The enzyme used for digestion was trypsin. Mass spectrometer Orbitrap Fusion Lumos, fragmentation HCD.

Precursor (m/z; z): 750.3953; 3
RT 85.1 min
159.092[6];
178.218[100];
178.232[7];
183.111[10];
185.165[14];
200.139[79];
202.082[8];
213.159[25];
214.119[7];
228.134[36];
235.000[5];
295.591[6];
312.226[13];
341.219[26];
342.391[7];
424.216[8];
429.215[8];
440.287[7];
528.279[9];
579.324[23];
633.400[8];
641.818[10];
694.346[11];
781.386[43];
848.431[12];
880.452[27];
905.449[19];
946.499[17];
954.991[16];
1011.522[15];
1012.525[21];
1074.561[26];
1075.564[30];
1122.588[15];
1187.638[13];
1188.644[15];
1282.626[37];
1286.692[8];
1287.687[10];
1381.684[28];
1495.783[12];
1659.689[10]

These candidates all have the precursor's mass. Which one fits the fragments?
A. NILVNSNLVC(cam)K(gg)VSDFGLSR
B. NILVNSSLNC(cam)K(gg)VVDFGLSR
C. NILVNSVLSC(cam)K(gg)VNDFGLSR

Result: A, NILVNSNLVC(cam)K(gg)VSDFGLSR. Tally of matched b and y ions: 15 for A, 9 for B and 9 for C.

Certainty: confident
Annotated peaks: internal LV-CO = 185.165; a2 = 200.139; internal NS = 202.082; internal LV = 213.159; internal VN = 214.119; b2 = 228.134; b3 = 341.219; b4 = 440.287; y5 = 579.324; y10++ = 641.818; y6 = 694.346; y7 = 781.386; y14++ = 848.431; y8 = 880.452; y15++ = 905.449; y16++ = 954.991; y17++ = 1011.522; y9 = 1122.588; y10 = 1282.626; y11 = 1381.684